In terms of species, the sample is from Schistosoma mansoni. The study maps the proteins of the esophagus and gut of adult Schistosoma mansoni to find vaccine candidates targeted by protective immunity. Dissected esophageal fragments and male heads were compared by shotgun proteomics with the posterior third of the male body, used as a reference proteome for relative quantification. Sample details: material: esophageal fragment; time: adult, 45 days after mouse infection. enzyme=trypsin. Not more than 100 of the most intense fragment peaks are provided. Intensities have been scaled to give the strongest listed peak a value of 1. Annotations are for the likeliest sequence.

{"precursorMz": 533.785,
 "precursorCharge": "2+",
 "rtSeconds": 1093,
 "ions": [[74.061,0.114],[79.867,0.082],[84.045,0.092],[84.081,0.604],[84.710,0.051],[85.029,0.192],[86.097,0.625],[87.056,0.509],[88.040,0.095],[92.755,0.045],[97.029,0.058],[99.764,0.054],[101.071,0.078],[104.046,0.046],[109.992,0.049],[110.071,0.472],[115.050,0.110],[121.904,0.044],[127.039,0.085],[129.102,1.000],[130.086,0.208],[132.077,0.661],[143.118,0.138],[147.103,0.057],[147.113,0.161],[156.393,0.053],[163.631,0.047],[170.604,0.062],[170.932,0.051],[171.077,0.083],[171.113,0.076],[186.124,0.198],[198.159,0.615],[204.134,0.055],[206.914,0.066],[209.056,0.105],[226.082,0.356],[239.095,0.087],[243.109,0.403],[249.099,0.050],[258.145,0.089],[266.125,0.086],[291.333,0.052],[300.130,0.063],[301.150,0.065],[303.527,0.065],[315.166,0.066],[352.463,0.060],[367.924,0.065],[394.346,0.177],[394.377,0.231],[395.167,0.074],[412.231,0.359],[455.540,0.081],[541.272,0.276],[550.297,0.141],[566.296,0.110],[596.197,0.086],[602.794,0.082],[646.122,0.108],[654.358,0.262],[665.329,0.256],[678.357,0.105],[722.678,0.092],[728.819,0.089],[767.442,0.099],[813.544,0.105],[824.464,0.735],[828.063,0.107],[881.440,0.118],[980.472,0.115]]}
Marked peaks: 129.102 = y1-H2O; 824.464 = y7; 86.097 = imm(L/I); 84.081 = imm(K-NH3); 87.056 = a1; 110.071 = imm(H); 243.109 = b2; 412.231 = y3; 226.082 = b2-NH3; 541.272 = y4; 654.358 = y5; 130.086 = y1-NH3; 147.113 = y1; 767.442 = y6; 84.045 = imm(E-H2O); 258.145 = y2-NH3; 101.071 = imm(Q); 395.167 = int. EHQ; 300.130 = b3
Rank 1: NQGLIEHQK
P(correct): 0.99
Not ruled out: none found
PTMs: none
Molecular formula: C45H75N15O15
Theoretical neutral mass: 1065.5567 Da
Matched intensity: 52%
Backbone bonds with an ion: 6 of 8
From protein: Coatomer subunit beta (A0A3Q0KKR9)
Protein's organism: Schistosoma mansoni
Residues the ladder does not order: N1-Q2, H7-Q8